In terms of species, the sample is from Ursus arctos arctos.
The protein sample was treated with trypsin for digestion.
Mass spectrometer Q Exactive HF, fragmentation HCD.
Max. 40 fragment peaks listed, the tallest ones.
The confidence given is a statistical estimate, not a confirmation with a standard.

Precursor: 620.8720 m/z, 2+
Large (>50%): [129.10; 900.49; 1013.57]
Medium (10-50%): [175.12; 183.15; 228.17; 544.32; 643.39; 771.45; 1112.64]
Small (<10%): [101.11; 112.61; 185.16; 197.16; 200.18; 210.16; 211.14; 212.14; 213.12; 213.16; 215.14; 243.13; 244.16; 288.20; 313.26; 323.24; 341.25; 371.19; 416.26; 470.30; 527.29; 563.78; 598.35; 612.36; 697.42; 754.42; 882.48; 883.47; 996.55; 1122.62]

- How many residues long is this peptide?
  The peptide has 10 residues.

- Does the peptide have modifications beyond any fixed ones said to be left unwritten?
  No, none to report.

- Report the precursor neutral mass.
  Mass (neutral) 1239.729 Da, computed as (m/z − 1.00728) × 2.

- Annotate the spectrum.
  y8 1013.57 | y7 900.49 | y6 771.45 | y9 1112.64 | y5 643.39 | y4 544.32 | y1 175.12 | b2 228.17 | a1 101.11 | b2-H2O 210.16 | b3-H2O 323.24 | b3 341.25 | y3 416.26 | b2-NH3 211.14 | a2 200.18 | parent-NH3++ 612.36 | a3 313.26 | y6-NH3 754.42 | y7-H2O 882.48 | y2 288.20 | y8-NH3 996.55 | internal-IEQ 371.19 | internal-VI-CO 185.16 | y7-NH3 883.47 | internal-IE 243.13 | internal-IE-CO 215.14 | b6 697.42 | y4-NH3 527.29 | b4 470.30 | internal-VI 213.16 | b5 598.35

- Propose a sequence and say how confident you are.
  {"KVIEQVQQIR": "99%"}